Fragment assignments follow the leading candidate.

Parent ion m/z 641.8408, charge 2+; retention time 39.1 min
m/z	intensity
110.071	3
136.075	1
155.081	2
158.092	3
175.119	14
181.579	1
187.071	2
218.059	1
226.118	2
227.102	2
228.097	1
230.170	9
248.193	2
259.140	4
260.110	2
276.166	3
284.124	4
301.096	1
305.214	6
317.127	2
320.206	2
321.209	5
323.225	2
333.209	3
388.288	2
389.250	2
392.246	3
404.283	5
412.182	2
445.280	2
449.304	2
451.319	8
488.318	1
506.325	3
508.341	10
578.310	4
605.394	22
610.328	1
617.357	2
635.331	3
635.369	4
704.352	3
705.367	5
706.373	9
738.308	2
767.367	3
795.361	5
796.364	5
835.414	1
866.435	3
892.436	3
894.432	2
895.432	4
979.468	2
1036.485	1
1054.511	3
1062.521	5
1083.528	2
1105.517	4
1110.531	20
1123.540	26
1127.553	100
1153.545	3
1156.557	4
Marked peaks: 175.119 y1; 276.166 y2; 389.250 y3; 488.318 y4; 705.367 y6; 392.246 b1; 578.310 b3; 635.331 b4; 795.361 b5; 894.432 b6; 158.092 y1-17; 259.140 y2-17; 767.367 a5; 866.435 a6; 305.214 whole tag
Ranked matches: {"[TMTpro]-SGEGC[Carbamidomethyl]VITR": "90%"}
PTMs: a TMTpro tag on the N-terminus and carbamidomethylation on C5
Monoisotopic mass: 1281.6672 Da
Error: -0.1 ppm
Source protein: Acid ceramidase (Asah1, Q9WV54)
Protein positions: 287-295
Observed mass: 1281.667 Da
Order taken from the database: G2-E3

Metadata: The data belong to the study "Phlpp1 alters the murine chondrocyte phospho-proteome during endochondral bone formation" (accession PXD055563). Source species: Mus musculus. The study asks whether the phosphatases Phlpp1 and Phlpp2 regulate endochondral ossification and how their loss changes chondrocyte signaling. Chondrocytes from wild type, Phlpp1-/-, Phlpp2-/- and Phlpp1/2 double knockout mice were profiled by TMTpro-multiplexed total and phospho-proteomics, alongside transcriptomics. The sample: material: chondrocytes; extract: total protein (unenriched); fraction: 05. The protein sample was treated with trypsin for digestion. Acquired on Orbitrap Fusion Lumos.